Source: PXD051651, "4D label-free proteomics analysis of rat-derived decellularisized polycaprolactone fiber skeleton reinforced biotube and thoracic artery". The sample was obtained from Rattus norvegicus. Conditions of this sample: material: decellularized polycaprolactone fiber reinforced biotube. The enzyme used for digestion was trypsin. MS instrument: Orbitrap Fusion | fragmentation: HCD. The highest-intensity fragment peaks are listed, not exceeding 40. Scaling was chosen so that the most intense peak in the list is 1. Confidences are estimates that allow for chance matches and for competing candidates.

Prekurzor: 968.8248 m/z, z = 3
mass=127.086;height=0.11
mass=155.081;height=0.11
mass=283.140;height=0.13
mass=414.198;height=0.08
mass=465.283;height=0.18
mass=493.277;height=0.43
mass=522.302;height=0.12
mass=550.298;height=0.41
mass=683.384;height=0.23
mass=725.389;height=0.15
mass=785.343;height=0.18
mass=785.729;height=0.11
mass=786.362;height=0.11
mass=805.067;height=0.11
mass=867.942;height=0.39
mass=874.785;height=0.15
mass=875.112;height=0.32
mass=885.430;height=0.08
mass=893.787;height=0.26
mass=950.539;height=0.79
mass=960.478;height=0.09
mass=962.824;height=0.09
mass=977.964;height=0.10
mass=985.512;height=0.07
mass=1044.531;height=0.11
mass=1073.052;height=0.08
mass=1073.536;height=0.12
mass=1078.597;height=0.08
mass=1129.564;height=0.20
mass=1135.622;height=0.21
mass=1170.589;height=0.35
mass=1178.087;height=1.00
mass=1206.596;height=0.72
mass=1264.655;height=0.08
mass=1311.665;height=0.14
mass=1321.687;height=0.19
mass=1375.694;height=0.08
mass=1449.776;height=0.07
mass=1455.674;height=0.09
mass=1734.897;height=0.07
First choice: GPAGPIGPP[+15.9949]GPAGQP[+15.9949]GDKGEGGAPGLP[+15.9949]GIAGPR - moderate, 65%
Neutral mass: 2903.453 Da
Fragment annotation:
  127.086 a2
  155.081 b2
  283.140 b4
  414.198 int. P[+15.9949]GDK
  465.283 a6
  493.277 b6
  522.302 a7
  550.298 b7
  683.384 y7
  725.389 y16^2+
  867.942 y19^2+
  885.430 b20^2+
  893.787 y30^3+
  950.539 y10
  960.478 y21^2+
  962.824 parent-H2O^3+
  977.964 b23^2+
  985.512 b12
  1044.531 y23^2+
  1078.597 y12
  1129.564 y25^2+
  1135.622 y13
  1170.589 b14
  1178.087 y26^2+
  1206.596 y27^2+
  1264.655 y14
  1311.665 y29^2+
  1321.687 y15
  1375.694 y31^2+
  1449.776 y16
  1455.674 b17
  1734.897 y19